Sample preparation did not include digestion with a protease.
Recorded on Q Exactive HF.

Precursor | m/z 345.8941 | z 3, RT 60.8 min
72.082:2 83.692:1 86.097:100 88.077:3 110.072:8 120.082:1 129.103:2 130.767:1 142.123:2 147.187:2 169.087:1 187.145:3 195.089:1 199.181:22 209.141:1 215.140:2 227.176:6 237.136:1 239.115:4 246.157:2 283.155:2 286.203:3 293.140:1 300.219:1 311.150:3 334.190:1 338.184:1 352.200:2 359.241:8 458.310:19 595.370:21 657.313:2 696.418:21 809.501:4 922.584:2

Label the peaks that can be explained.
246.157: y2, 359.241: y3, 458.310: y4, 595.370: y5, 696.418: y6, 809.501: y7, 922.584: y8, 227.176: b2, 199.181: a2, 187.145: int. LT-CO, 209.141: int. HV-CO, 215.140: int. LT, 237.136: int. HV, 239.115: int. TH, 334.190: int. LTH-H2O, 338.184: int. THV, 352.200: int. LTH, 72.082: imm(V), 86.097: imm(L/I), 110.072: imm(H)

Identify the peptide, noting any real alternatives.
- IILTHVIRA (prob. 99%)